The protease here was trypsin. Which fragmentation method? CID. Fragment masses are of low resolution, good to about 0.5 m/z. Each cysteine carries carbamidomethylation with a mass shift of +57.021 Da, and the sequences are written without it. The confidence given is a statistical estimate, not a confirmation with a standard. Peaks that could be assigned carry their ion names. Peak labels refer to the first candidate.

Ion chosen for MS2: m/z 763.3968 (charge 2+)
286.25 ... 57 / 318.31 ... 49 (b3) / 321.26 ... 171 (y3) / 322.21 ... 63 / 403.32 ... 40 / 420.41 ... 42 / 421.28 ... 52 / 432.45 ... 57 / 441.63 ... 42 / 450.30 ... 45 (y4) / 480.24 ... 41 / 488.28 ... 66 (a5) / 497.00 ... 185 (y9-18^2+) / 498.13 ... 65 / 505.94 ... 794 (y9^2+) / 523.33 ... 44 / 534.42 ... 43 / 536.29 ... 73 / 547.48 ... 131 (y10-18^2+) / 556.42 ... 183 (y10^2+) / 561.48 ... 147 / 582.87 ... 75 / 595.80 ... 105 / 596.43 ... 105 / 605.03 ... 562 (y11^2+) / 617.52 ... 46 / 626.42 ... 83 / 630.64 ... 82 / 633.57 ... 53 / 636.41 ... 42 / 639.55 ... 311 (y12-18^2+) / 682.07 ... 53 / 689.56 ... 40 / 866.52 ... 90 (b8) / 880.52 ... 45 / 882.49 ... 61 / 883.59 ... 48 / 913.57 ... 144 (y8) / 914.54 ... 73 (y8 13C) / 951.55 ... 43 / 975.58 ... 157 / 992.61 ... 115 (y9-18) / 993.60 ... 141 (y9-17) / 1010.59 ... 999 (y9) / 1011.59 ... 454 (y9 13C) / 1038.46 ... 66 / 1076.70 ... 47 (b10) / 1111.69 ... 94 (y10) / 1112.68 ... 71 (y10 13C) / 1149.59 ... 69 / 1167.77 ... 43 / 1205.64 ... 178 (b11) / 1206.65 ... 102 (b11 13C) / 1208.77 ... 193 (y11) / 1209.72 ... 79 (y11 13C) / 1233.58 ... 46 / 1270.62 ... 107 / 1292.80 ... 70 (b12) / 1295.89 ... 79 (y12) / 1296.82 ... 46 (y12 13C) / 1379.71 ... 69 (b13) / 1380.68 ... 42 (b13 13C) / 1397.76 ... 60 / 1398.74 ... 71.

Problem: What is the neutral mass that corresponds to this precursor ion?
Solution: It comes to 1524.779 Da, via (m/z − 1.00728) × 2.

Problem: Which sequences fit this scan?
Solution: TESPTPPRPLESSK (0.99)

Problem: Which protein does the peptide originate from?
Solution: Outer membrane protein beta-barrel domain-containing protein (Bd3226, Q6MID6, Bdellovibrio bacteriovorus), residues 99 to 112.

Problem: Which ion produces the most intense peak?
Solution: It is y9 at m/z 1010.59: the last 9 residues (PPRPLESSK), charge 1+.

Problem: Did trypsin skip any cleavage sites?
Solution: Zero.